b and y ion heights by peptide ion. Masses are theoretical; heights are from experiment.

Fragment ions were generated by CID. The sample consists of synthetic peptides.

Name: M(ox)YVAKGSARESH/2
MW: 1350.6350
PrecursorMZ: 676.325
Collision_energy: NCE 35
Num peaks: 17
311.106 29 b2
410.174 50 b3
471.741 14 y9^2
481.212 14 b4
521.275 21 y10^2
528.253 14 y4
598.790 29 b11^2
599.290 21 y5
609.307 14 b5
666.328 21 b6
686.322 14 y6
743.343 100 y7
871.438 43 y8
942.475 50 y9
1041.544 14 y10
1109.541 7 b10
1196.573 7 b11

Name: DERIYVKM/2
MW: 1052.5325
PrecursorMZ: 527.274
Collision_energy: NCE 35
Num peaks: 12
278.153 14 y2
377.222 3 y3
401.178 3 b3
405.239 8 y6^2
452.748 1 b7^2
469.760 75 y7^2
514.262 4 b4
540.285 2 y4
653.369 1 y5
677.325 21 b5
776.394 100 b6
904.489 17 b7

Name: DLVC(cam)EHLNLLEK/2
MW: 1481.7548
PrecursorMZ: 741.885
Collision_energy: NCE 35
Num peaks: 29
229.118 15 b2
276.155 10 y2
328.187 10 b3
389.239 12 y3
433.758 8 y7^2
434.205 2 b7^2
488.217 10 b4
491.227 2 b8^2
498.280 8 y8^2
502.324 18 y4
547.769 10 b9^2
578.295 77 y9^2
604.311 12 b10^2
616.366 43 y5
617.260 25 b5
627.829 70 y10^2
668.832 40 b11^2
684.371 100 y11^2
729.451 48 y6
754.319 15 b6
866.509 55 y7
867.403 58 b7
981.446 22 b8
995.552 32 y8
1094.530 27 b9
1155.583 45 y9
1207.614 27 b10
1254.651 10 y10
1336.657 20 b11

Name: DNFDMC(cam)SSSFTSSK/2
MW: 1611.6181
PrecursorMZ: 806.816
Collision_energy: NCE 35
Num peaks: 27
230.077 3 b2
234.145 2 y2
321.177 15 y3
377.146 8 b3
415.698 2 y8^2
422.225 22 y4
492.173 20 b4
561.234 4 y10^2
569.293 20 y5
623.213 32 b5
656.325 31 y6
692.281 47 y12^2
743.357 37 y7
749.303 6 y13^2
783.244 24 b6
830.389 62 y8
870.276 10 b7
957.308 8 b8
990.420 100 y9
1044.340 5 b9
1121.460 48 y10
1191.408 8 b10
1236.487 54 y11
1292.456 12 b11
1379.488 5 b12
1383.556 13 y12
1466.520 2 b13

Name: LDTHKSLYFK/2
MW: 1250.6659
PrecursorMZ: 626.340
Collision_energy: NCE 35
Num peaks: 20
229.118 2 b2
294.181 8 y2
457.245 9 y3
461.761 23 y7^2
467.225 8 b4
479.753 2 b8^2
512.285 100 y8^2
553.287 10 b9^2
569.798 19 y9^2
570.329 11 y4
595.320 25 b5
657.361 26 y5
682.352 2 b6
785.456 31 y6
795.436 7 b7
922.515 8 y7
958.499 14 b8
1023.562 4 y8
1105.568 21 b9
1138.589 1 y9

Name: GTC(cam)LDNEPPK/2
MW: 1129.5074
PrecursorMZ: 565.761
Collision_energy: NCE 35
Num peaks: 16
244.166 8 y2
319.107 14 b3
341.218 72 y3
432.191 8 b4
470.261 7 y4
486.726 100 y8^2
537.250 9 y9^2
547.218 29 b5
584.304 11 y5
661.261 4 b6
699.331 34 y6
790.304 28 b7
812.415 36 y7
887.356 7 b8
972.445 12 y8
984.409 5 b9

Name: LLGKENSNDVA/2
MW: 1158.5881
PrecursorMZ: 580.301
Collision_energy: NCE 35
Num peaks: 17
189.123 2 y2
227.175 8 b2
284.197 1 b3
412.292 3 b4
418.193 1 y4
467.217 1 y9^2
486.243 58 b9^2
505.225 6 y5
523.759 7 y10^2
535.777 100 b10^2
541.334 7 b5
655.377 6 b6
742.409 4 b7
748.311 2 y7
856.452 5 b8
933.427 29 y9
971.479 24 b9

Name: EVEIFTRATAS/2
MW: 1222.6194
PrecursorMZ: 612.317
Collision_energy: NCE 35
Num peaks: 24
177.087 6 y2
229.118 9 b2
253.140 2 y5^2
278.135 9 y3
349.172 13 y4
358.161 19 b3
433.740 6 y8^2
438.235 2 b7^2
471.245 23 b4
473.753 11 b8^2
498.261 21 y9^2
505.273 32 y5
524.277 30 b9^2
547.796 26 y10^2
559.796 100 b10^2
606.321 34 y6
719.361 13 b6
753.389 96 y7
866.473 28 y8
875.462 19 b7
946.499 30 b8
995.516 26 y9
1047.547 60 b9
1118.584 4 b10

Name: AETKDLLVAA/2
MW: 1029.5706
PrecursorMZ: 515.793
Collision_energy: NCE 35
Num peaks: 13
161.092 15 y2
201.087 4 b2
260.160 6 y3
373.245 4 y4
430.230 2 b4
435.750 26 b8^2
471.269 100 b9^2
480.274 2 y9^2
658.341 6 b6
729.451 1 y7
771.425 15 b7
830.498 9 y8
870.493 65 b8

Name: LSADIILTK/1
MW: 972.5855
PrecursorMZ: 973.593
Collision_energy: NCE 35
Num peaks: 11
361.245 36 y3
387.187 36 b4
474.329 44 y4
500.271 77 b5
587.413 69 y5
613.356 100 b6
702.440 13 y6
726.440 31 b7
773.477 14 y7
827.487 20 b8
860.509 5 y8

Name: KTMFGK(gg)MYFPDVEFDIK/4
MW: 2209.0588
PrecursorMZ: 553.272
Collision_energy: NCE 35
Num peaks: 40
230.150 1 b2
260.197 12 y2
261.650 7 y4^2
283.144 2 b5^2
326.171 6 y5^2
361.190 5 b3
375.224 22 y3
404.213 9 b6^2
416.868 4 b9^3
433.219 2 y7^2
449.219 3 b10^3
469.733 10 b7^2
481.745 44 y8^2
508.259 14 b4
520.584 16 b12^3
522.292 68 y4
563.599 12 b13^3
565.280 6 b5
568.276 2 y13^3
612.621 4 b14^3
617.299 3 y14^3
624.799 62 b9^2
636.811 7 y10^2
651.335 72 y5
660.979 3 y15^3
673.325 6 b10^2
688.658 4 b16^3
694.662 5 y16^3
702.331 10 y11^2
730.839 100 b11^2
750.403 16 y6
780.373 34 b12^2
807.418 3 b6
823.400 2 y12^2
844.894 12 b13^2
851.911 2 y13^2
865.430 6 y7
938.459 1 b7
962.483 4 y8
975.942 3 b15^2

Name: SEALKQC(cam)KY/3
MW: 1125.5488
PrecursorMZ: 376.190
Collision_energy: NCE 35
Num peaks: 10
182.081 4 y1
217.082 23 b2
288.119 3 b3
299.636 1 y4^2
363.684 7 y5^2
420.226 8 y6^2
455.744 100 y7^2
470.207 1 y3
473.245 2 b8^2
520.266 4 y8^2